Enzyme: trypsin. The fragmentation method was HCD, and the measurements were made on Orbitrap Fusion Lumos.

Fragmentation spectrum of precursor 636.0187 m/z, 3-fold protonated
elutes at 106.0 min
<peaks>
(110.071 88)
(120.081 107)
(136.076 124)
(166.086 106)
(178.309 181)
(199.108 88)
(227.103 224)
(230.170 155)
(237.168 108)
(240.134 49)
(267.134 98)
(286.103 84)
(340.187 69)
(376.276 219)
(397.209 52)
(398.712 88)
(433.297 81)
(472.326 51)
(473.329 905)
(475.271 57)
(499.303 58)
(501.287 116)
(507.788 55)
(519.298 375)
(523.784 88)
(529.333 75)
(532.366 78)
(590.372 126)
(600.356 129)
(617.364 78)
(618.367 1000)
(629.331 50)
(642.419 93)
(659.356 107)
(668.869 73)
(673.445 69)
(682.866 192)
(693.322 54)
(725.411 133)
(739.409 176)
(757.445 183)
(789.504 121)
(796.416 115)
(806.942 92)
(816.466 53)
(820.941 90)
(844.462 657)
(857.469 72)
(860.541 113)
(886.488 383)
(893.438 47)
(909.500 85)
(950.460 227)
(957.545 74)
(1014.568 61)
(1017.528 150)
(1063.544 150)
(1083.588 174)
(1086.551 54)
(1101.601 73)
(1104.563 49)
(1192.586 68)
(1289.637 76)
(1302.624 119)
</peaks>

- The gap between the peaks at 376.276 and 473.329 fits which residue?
  With a residue mass of 97.053, proline (P) matches the gap of 97.053.

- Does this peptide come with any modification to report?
  Yes - a TMT 6/10/11-plex tag on the N-terminus and a TMT 6/10/11-plex tag on K12.

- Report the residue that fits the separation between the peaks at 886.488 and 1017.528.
  The observed gap, 131.040, agrees with the residue mass of methionine (M), 131.040.

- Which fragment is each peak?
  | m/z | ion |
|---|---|
| 376.28 | y1 +K(+229.16) |
| 473.33 | y2 +P |
| 237.17 | y2++ |
| 673.45 | y4 +SL |
| 529.33 | b2 +(+229.16)-WL |
| 642.42 | b3 +L |
| 757.45 | b4 +D |
| 886.49 | b5 +E |
| 1017.53 | b6 +M |
| 1104.56 | b7 +S |
| 1086.55 | b7-H2O |
| 1302.62 | b9-H2O |
| 230.17 | tag ion |

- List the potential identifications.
    (+229.16)-WLLDEMSESLPK(+229.16)	confident
Probably co-isolated: (+229.16)-LSGGDHIHAGTVVGK(+229.16) [z=3] - y2 433.30, y3 532.37, b5 659.36, y6 789.50, b6 796.42, y7 860.54, b7 909.50